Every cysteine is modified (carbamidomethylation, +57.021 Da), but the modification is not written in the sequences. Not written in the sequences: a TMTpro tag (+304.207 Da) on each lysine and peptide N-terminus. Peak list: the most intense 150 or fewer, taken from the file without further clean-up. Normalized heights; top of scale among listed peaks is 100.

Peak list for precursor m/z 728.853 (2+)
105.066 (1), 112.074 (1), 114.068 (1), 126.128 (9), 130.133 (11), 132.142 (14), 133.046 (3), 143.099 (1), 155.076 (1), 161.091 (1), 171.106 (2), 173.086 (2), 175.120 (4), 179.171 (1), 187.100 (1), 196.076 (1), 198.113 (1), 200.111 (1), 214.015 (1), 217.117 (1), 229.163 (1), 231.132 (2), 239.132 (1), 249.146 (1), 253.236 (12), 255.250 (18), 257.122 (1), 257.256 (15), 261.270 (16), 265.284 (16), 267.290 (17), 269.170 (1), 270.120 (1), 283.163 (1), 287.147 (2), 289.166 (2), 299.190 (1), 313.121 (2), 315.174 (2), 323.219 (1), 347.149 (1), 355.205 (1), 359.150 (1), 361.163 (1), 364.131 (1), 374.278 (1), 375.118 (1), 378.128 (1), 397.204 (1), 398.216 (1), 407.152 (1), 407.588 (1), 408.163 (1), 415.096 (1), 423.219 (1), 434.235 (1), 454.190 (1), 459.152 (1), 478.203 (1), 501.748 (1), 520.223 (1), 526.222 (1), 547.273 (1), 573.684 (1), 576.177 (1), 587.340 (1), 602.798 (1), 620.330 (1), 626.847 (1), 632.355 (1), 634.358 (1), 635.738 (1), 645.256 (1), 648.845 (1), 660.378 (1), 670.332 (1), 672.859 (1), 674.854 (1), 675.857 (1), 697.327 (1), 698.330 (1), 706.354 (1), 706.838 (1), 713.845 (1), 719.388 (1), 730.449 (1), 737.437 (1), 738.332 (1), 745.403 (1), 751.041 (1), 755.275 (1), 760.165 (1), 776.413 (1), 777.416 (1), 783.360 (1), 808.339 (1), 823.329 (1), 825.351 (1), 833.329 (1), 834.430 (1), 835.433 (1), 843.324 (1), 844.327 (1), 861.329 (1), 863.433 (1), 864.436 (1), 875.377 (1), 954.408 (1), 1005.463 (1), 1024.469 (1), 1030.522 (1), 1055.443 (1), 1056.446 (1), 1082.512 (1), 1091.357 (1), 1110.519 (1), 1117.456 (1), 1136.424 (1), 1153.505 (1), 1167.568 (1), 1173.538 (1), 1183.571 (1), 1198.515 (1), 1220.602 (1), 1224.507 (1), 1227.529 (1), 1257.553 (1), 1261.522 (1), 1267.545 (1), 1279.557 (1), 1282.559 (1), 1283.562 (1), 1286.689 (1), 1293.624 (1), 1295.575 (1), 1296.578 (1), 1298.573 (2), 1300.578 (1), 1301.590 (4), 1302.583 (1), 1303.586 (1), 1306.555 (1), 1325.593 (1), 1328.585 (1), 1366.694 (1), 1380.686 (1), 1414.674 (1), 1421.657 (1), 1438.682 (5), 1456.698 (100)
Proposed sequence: PTESGSCSTAR - 90%
Formula: C51[13C]7H98N16[15N]2O23S
Calculated mass: 1455.6948 Da
Backbone bonds with an ion: 9 of 10
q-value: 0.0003
Source protein: WD repeat-containing protein 37 (Wdr37, G3GR89)
Protein positions: 2-12
Precursor neutral mass: 1455.691 Da
Fragment matches:
* 126.128 = tag reporter
* 130.133 = tag reporter
* 132.142 = tag reporter
* 175.120 = y1
* 374.278 = a1
* 434.235 = y4
* 632.355 = b3
* 719.388 = b4
* 738.332 = y7
* 776.413 = b5
* 777.416 = b5 iso1
* 808.339 = y8-NH3
* 825.351 = y8
* 863.433 = b6
* 864.436 = b6 iso1
* 954.408 = y9
* 1005.463 = b7-H2O
* 1055.443 = y10
* 1056.446 = y10 iso1
* 1082.512 = a8
* 1110.519 = b8
* 1456.698 = parent

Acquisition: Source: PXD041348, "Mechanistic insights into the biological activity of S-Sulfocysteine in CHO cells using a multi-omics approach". Biological source: Cricetulus griseus. Proteolytic enzyme: trypsin. Spectrometer: timsTOF Pro.